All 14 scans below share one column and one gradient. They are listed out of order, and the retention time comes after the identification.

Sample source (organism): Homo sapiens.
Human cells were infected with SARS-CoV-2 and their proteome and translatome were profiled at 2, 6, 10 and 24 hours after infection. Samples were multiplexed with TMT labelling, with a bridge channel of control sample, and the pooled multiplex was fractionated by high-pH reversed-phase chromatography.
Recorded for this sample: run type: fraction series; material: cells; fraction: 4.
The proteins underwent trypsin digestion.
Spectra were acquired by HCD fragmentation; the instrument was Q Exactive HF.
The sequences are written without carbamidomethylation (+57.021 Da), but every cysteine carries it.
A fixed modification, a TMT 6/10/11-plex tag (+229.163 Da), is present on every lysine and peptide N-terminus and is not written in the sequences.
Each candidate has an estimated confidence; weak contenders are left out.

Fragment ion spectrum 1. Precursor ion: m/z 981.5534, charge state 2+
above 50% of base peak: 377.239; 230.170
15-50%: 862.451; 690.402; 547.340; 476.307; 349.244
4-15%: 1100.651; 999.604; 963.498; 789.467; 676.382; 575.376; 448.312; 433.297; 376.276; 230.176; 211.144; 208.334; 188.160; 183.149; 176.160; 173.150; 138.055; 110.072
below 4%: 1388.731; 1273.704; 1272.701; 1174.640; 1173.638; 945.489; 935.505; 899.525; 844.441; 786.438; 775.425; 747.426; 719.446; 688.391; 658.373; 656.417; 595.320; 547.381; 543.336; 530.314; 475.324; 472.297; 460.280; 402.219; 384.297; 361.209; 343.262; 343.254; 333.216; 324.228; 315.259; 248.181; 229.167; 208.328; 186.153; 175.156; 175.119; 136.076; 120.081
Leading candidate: FVVDGDTPLIENGK - near certain
Interpreted peaks:
120.081 → immonium F
183.149 → PL-CO internal
211.144 → PL internal
230.170 → whole tag
324.228 → PLI internal
349.244 → a1
376.276 → y1
377.239 → b1
433.297 → y2
448.312 → a2
476.307 → b2
530.314 → y3-NH3
547.340 → y3
547.381 → a3
575.376 → b3
658.373 → y4-H2O
676.382 → y4
690.402 → b4
747.426 → b5
789.467 → y5
844.441 → b6-H2O
862.451 → b6
935.505 → a7
945.489 → b7-H2O
963.498 → b7
999.604 → y7
1100.651 → y8
1173.638 → b9
1174.640 → b9 iso1
1272.701 → y10
1273.704 → y10 iso1
Elution time: 99.1 minutes

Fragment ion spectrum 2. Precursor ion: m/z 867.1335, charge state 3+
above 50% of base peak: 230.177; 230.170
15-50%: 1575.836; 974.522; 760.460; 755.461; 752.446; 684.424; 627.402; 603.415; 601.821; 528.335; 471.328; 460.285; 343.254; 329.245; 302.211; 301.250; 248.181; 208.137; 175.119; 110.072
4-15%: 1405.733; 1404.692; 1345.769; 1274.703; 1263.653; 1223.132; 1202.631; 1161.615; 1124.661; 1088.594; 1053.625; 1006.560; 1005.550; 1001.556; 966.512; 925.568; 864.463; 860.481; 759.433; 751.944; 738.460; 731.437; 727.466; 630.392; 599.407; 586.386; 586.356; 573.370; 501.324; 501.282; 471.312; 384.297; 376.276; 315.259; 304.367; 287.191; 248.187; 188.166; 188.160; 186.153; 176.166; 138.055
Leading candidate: LQGVGALGQAASDNSGPEDAKR - near certain
Interpreted peaks:
175.119 → y1
230.170 → whole tag
302.211 → y3++
315.259 → a1
343.254 → b1
471.312 → b2
501.282 → y7++
528.335 → b3
586.386 → y3-NH3
599.407 → a4
601.821 → y9++
603.415 → y3
627.402 → b4
684.424 → b5
727.466 → a6
755.461 → b6
925.568 → b8
1001.556 → y7
1053.625 → b9
1088.594 → y8
1124.661 → b10
1202.631 → y9
1404.692 → y11
Elution time: 62.9 minutes

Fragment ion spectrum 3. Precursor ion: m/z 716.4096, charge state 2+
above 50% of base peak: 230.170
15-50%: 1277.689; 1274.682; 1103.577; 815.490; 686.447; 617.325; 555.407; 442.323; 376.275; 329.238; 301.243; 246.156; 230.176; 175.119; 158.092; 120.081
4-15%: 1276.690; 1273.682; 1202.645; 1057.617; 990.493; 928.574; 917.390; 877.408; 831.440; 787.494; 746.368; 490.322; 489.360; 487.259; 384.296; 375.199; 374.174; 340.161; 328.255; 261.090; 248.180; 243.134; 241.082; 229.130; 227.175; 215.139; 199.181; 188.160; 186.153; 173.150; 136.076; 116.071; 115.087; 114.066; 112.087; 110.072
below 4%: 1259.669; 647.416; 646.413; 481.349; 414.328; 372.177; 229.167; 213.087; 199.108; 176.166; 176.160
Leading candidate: VLLMELEEAR - near certain
Interpreted peaks:
112.087 → immonium R-NH3
158.092 → y1-NH3
175.119 → y1
199.181 → LL-CO internal
215.139 → EL-CO internal
227.175 → LL internal
229.130 → y2-NH3
230.170 → whole tag
243.134 → EL internal
246.156 → y2
261.090 → ME internal
301.243 → a1
329.238 → b1
372.177 → ELE internal
374.174 → LME internal
375.199 → y3
414.328 → a2
442.323 → b2
487.259 → LLME internal
555.407 → b3
617.325 → y5
686.447 → b4
746.368 → y6
787.494 → a5
815.490 → b5
877.408 → y7
928.574 → b6
990.493 → y8
1057.617 → b7
1103.577 → y9
Elution time: 111.3 minutes

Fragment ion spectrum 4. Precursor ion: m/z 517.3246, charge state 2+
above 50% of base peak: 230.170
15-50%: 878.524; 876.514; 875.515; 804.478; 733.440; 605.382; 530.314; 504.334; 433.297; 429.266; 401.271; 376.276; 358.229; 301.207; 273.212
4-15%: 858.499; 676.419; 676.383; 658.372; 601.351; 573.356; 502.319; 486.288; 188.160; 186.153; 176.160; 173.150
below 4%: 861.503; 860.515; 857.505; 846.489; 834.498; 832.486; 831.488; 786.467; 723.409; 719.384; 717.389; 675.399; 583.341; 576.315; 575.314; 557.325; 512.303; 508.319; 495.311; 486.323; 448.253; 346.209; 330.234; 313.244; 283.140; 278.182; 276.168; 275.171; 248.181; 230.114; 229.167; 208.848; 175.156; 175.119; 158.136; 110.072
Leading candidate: AGATAGK - near certain
Interpreted peaks:
230.114 → GAT internal
230.170 → whole tag
273.212 → a1
301.207 → b1
330.234 → a2
358.229 → b2
376.276 → y1
401.271 → a3
429.266 → b3
433.297 → y2
486.323 → y3-H2O
502.319 → a4
504.334 → y3
508.319 → prec-H2O++
512.303 → b4-H2O
530.314 → b4
573.356 → a5
583.341 → b5-H2O
601.351 → b5
605.382 → y4
658.372 → b6
676.419 → y5
733.440 → y6
Elution time: 13.1 minutes

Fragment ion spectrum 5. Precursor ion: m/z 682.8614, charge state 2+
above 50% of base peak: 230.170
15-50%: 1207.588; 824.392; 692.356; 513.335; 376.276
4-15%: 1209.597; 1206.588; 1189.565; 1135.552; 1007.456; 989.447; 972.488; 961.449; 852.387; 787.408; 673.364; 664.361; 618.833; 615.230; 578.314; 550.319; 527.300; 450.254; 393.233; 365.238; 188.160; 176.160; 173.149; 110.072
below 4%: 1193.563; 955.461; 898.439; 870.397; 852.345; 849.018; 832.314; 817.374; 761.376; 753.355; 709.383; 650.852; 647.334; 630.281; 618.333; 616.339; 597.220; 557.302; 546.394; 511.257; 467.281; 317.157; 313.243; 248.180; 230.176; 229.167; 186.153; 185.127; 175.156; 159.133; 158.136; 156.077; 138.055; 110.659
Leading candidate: YGQNCHK - near certain
Interpreted peaks:
110.072 → immonium H
230.170 → whole tag
365.238 → a1
376.276 → y1
393.233 → b1
450.254 → b2
513.335 → y2
550.319 → a3
578.314 → b3
664.361 → a4
673.364 → y3
692.356 → b4
787.408 → y4
824.392 → a5
852.387 → b5
898.439 → y5-NH3
955.461 → y6-NH3
961.449 → a6
972.488 → y6
989.447 → b6
Elution time: 11.0 minutes

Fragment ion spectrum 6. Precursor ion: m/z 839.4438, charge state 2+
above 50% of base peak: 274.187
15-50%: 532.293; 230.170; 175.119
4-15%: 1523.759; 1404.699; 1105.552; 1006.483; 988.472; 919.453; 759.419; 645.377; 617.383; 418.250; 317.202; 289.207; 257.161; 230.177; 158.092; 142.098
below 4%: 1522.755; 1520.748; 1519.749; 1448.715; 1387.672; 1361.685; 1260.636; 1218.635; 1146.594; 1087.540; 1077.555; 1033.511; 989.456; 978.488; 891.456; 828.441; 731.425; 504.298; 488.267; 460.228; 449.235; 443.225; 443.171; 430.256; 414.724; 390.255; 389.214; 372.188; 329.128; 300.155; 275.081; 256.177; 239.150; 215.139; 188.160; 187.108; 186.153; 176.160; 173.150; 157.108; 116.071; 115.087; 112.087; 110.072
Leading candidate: STNLNCSVIADVR - near certain
Interpreted peaks:
112.087 → immonium R-NH3
157.108 → y1-H2O
158.092 → y1-NH3
175.119 → y1
187.108 → SV internal
230.170 → whole tag
256.177 → y2-H2O
257.161 → y2-NH3
274.187 → y2
275.081 → NC internal
289.207 → a1
300.155 → IAD internal
317.202 → b1
372.188 → y3-NH3
389.214 → y3
390.255 → a2
418.250 → b2
443.225 → y4-NH3
504.298 → a3
532.293 → b3
617.383 → a4
645.377 → b4
731.425 → a5
759.419 → b5
891.456 → a6
919.453 → b6
978.488 → a7
988.472 → b7-H2O
989.456 → b7-NH3
1006.483 → b7
1033.511 → y9
1077.555 → a8
1087.540 → b8-H2O
1105.552 → b8
1146.594 → y10
1218.635 → b9
1260.636 → y11
1361.685 → y12
1387.672 → b11-NH3
1404.699 → b11
Elution time: 62.1 minutes

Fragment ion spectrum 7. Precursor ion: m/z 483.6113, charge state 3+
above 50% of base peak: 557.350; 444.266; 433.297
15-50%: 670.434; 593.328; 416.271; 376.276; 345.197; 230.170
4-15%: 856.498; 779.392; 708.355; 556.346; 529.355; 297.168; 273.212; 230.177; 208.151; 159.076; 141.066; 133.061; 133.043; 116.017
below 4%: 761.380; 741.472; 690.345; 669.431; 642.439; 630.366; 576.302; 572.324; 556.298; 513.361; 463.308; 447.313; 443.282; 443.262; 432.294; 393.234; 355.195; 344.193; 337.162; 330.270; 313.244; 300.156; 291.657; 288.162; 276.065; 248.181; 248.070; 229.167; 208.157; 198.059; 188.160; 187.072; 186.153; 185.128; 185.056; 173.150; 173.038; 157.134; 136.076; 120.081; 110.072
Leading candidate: DVIIADCGK - near certain
Interpreted peaks:
133.043 → immonium C(cam)
157.134 → IA-CO internal
159.076 → AD-CO internal
185.128 → IA internal
187.072 → AD internal
230.170 → whole tag
248.070 → DC-CO internal
276.065 → DC internal
297.168 → y3++
300.156 → IAD internal
345.197 → b1
376.276 → y1
416.271 → a2
433.297 → y2
444.266 → b2
529.355 → a3
557.350 → b3
576.302 → y3-NH3
593.328 → y3
642.439 → a4
670.434 → b4
690.345 → y4-H2O
708.355 → y4
741.472 → b5
761.380 → y5-H2O
779.392 → y5
856.498 → b6
Elution time: 58.8 minutes

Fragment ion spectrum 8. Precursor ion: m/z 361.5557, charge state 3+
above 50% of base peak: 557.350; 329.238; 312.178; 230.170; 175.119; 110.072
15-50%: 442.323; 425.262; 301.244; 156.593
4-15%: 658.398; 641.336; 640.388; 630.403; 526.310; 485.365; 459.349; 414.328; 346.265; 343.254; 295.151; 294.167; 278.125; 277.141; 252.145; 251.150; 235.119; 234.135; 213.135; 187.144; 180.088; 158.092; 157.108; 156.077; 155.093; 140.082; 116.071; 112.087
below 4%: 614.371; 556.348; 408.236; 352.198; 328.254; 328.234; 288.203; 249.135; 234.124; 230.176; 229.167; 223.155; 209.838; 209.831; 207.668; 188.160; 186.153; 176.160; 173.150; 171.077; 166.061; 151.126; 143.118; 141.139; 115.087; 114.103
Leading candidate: VIDTLHR - near certain
Interpreted peaks:
110.072 → immonium H
112.087 → immonium R-NH3
156.593 → y2++
157.108 → y1-H2O
158.092 → y1-NH3
175.119 → y1
213.135 → y3++
223.155 → LH-CO internal
230.170 → whole tag
251.150 → LH internal
252.145 → y6+++
294.167 → y2-H2O
295.151 → y2-NH3
301.244 → a1
312.178 → y2
329.238 → b1
352.198 → TLH internal
408.236 → y3-NH3
414.328 → a2
425.262 → y3
442.323 → b2
526.310 → y4
557.350 → b3
630.403 → a4
640.388 → b4-H2O
641.336 → y5
658.398 → b4
Elution time: 29.5 minutes

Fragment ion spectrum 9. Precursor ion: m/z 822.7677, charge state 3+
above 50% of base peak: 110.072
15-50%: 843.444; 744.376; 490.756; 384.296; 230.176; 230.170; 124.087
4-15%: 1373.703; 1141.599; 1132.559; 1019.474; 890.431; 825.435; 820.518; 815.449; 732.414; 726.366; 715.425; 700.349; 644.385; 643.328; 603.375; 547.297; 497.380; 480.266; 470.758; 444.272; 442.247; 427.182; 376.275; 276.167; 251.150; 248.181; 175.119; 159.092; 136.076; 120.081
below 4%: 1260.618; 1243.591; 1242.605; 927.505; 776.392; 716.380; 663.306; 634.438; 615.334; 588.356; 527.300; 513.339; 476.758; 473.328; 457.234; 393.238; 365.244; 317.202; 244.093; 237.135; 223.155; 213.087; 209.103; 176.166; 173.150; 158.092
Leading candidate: SYYTVHLLQLENINSGETR - near certain
Interpreted peaks:
110.072 → immonium H
136.076 → immonium Y
158.092 → y1-NH3
175.119 → y1
223.155 → HL-CO internal
230.170 → whole tag
237.135 → VH internal
244.093 → EN internal
251.150 → HL internal
276.167 → y2
317.202 → b1
480.266 → b2
490.756 → b6++
547.297 → b7++
615.334 → a3
643.328 → b3
663.306 → y6
716.380 → a4
726.366 → b4-H2O
744.376 → b4
776.392 → y7
815.449 → a5
825.435 → b5-H2O
843.444 → b5
890.431 → y8
1019.474 → y9
1132.559 → y10
1242.605 → y11-H2O
1243.591 → y11-NH3
1260.618 → y11
1373.703 → y12
Elution time: 93.9 minutes

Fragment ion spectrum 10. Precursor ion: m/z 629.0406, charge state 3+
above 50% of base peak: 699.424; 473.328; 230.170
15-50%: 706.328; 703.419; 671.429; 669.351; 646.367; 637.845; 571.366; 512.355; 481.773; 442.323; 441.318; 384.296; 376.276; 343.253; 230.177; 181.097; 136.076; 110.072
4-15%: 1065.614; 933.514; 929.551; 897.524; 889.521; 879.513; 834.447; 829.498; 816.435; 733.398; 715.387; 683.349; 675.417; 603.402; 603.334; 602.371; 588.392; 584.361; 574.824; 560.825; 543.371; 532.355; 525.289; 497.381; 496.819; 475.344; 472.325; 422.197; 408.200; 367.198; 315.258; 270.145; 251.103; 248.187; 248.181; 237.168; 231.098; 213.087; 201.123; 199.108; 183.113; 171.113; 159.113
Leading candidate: IVEQPTVSVTEPK - near certain
Interpreted peaks:
171.113 → PT-CO internal
181.097 → PT-H2O internal
183.113 → TV-H2O internal
199.108 → PT internal
201.123 → TV internal
213.087 → TE-H2O internal
230.170 → whole tag
231.098 → TE internal
237.168 → y2++
315.258 → a1
343.253 → b1
376.276 → y1
442.323 → b2
473.328 → y2
543.371 → a3
571.366 → b3
584.361 → y3-H2O
602.371 → y3
671.429 → a4
699.424 → b4
703.419 → y4
879.513 → b6-H2O
889.521 → y6
897.524 → b6
1065.614 → b8-H2O
Elution time: 72.2 minutes

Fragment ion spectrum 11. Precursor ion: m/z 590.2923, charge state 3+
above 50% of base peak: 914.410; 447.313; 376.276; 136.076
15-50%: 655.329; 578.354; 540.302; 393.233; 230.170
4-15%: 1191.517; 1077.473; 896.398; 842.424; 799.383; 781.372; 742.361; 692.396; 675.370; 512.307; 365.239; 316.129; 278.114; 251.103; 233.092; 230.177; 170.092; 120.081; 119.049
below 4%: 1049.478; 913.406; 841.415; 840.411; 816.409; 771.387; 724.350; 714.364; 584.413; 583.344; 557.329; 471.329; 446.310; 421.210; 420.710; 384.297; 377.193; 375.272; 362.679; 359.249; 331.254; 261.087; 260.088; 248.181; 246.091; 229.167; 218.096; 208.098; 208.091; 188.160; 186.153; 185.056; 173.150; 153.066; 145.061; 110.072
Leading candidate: YFDSGDYNMAK - near certain
Interpreted peaks:
120.081 → immonium F
136.076 → immonium Y
145.061 → SG internal
218.096 → NM-CO internal
230.170 → whole tag
246.091 → NM internal
260.088 → DSG internal
278.114 → YN internal
359.249 → y1-NH3
365.239 → a1
376.276 → y1
393.233 → b1
447.313 → y2
512.307 → a2
540.302 → b2
578.354 → y3
655.329 → b3
675.370 → y4-NH3
692.396 → y4
714.364 → a4
724.350 → b4-H2O
742.361 → b4
771.387 → a5
781.372 → b5-H2O
799.383 → b5
896.398 → b6-H2O
914.410 → b6
1049.478 → a7
1077.473 → b7
1191.517 → b8
Elution time: 72.3 minutes

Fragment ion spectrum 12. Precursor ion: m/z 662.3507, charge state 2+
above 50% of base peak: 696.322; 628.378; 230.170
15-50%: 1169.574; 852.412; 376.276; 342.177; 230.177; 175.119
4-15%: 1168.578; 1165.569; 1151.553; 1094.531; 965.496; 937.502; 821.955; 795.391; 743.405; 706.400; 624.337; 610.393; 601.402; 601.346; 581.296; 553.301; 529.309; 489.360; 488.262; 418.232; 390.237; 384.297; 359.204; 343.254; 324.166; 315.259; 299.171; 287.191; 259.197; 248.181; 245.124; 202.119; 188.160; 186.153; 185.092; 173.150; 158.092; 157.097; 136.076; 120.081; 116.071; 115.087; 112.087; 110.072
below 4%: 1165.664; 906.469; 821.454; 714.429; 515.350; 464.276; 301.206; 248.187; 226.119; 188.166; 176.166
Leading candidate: GMYDVGLPSR - near certain
Interpreted peaks:
112.087 → immonium R-NH3
136.076 → immonium Y
157.097 → VG internal
158.092 → y1-NH3
175.119 → y1
185.092 → PS internal
230.170 → whole tag
245.124 → y2-NH3
259.197 → a1
287.191 → b1
342.177 → y3-NH3
359.204 → y3
390.237 → a2
418.232 → b2
529.309 → y5
553.301 → a3
581.296 → b3
628.378 → y6
696.322 → b4
743.405 → y7
795.391 → b5
852.412 → b6
906.469 → y8
937.502 → a7
965.496 → b7
Elution time: 62.3 minutes

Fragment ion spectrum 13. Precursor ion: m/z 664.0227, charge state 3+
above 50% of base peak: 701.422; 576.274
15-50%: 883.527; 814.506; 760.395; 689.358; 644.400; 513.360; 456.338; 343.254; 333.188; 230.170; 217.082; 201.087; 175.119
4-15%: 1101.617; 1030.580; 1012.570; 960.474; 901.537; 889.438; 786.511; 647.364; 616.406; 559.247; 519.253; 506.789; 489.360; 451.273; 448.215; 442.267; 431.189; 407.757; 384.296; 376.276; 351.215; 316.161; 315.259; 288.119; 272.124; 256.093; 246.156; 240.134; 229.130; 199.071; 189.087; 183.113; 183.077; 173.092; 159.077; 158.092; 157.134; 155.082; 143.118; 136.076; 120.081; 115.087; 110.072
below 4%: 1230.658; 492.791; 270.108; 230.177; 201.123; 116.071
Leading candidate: LLGMGLSEAEAIGADSAR - near certain
Interpreted peaks:
158.092 → y1-NH3
159.077 → SA internal
173.092 → EA-CO internal
175.119 → y1
183.077 → EA-H2O internal
183.113 → LS-H2O internal
189.087 → SE-CO internal
199.071 → SE-H2O internal
201.087 → EA internal
201.123 → LS internal
217.082 → SE internal
229.130 → y2-NH3
230.170 → whole tag
246.156 → y2
270.108 → SEA-H2O internal
272.124 → AEA internal
288.119 → SEA internal
315.259 → a1
316.161 → y3-NH3
333.188 → y3
343.254 → b1
431.189 → y4-NH3
448.215 → y4
456.338 → b2
513.360 → b3
519.253 → y5
559.247 → y6-NH3
576.274 → y6
616.406 → a4
644.400 → b4
689.358 → y7
701.422 → b5
760.395 → y8
786.511 → a6
814.506 → b6
883.527 → b7-H2O
889.438 → y9
901.537 → b7
960.474 → y10
1012.570 → b8-H2O
1030.580 → b8
1101.617 → b9
1230.658 → b10
Elution time: 120.3 minutes

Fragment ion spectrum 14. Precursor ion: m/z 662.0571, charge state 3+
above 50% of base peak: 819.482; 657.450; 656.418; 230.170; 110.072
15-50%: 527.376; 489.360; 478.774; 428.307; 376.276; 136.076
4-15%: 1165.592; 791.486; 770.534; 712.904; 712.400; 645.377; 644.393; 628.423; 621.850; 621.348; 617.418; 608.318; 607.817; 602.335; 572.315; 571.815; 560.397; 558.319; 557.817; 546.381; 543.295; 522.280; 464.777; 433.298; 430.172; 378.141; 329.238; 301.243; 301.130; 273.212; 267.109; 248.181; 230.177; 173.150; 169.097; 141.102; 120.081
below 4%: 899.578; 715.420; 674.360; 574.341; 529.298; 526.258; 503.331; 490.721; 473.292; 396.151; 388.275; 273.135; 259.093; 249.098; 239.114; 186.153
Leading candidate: VVVEYHEELPALK - near certain
Interpreted peaks:
110.072 → immonium H
136.076 → immonium Y
141.102 → PA-CO internal
169.097 → PA internal
230.170 → whole tag
239.114 → HE-CO internal
249.098 → HE-H2O internal
259.093 → EE internal
267.109 → HE internal
273.135 → YH-CO internal
301.130 → YH internal
301.243 → a1
329.238 → b1
376.276 → y1
378.141 → HEE-H2O internal
396.151 → HEE internal
428.307 → b2
430.172 → EYH internal
478.774 → b6++
489.360 → y2
527.376 → b3
543.295 → b7++
560.397 → y3
574.341 → y8-H2O++
607.817 → b8++
608.318 → b8++ iso1
628.423 → a4
656.418 → b4
657.450 → y4
770.534 → y5
791.486 → a5
819.482 → b5
899.578 → y6
Elution time: 86.4 minutes